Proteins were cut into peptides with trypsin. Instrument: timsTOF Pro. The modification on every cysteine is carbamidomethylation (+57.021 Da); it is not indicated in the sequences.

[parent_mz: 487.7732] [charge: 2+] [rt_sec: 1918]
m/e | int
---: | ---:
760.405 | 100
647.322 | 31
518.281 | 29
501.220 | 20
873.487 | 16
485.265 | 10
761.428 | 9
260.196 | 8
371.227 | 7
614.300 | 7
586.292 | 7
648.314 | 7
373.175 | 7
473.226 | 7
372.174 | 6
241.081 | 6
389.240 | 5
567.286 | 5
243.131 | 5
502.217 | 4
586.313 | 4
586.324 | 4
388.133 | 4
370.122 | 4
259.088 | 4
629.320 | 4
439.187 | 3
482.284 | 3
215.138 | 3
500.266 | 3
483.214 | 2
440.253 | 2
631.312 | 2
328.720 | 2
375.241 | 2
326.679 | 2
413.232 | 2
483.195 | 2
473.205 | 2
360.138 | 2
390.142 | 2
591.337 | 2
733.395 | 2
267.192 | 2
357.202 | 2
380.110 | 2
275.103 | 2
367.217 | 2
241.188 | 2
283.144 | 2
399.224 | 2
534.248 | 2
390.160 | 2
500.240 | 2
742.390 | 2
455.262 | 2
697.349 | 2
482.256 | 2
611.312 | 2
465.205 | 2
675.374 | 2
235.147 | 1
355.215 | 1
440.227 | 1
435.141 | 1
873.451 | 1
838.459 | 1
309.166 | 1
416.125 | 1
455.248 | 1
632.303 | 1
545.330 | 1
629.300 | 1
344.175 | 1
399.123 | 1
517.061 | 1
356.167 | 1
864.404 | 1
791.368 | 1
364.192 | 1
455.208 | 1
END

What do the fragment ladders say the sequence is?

The 2+ precursor ion, m/z 487.7732, has neutral mass 973.532 Da.

y ions: C-terminus first, starting mass water plus a proton (19.018):
y2 260.196: +241.178 = possibly K + L/I
y3 389.240: +129.044 = E
y4 518.281: +129.041 = E
y5 647.322: +129.041 = E
y6 760.405: +113.083 = L/I
y7 873.487: +113.082 = L/I
Spacing between the final y ion and MH+: 101.05 = T

b-ion ladder, read starting at the N-terminus, from a single proton (1.007):
b2 215.138: +214.131 = possibly L/I + T
b? 586.313: +371.175 = an unresolved gap
Interval from the last b ion to the full peptide (MH+ less H2O): 370.22 = an unresolved gap

Sequence with mass gaps: TLLEEE[gap 241.178]. Mass does not tell L from I, so L stands for either.

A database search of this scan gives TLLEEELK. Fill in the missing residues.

LK accounts for the 241.178 gap (calc. 241.179).
Total: 973.533 Da calculated, 973.532 Da from the precursor.

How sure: 99%
Labelled peaks:
b2: 215.138
int. LE: 243.131
y2: 260.196
int. EEE-H2O: 370.122
y3-H2O: 371.227
int. LEE: 372.174
int. EEE: 388.133
y3: 389.240
y4-H2O: 500.266
int. LEEE: 501.220
y4: 518.281
b5: 586.313
y5-H2O: 629.320
y5: 647.322
y6-H2O: 742.390
y6: 760.405
y7: 873.487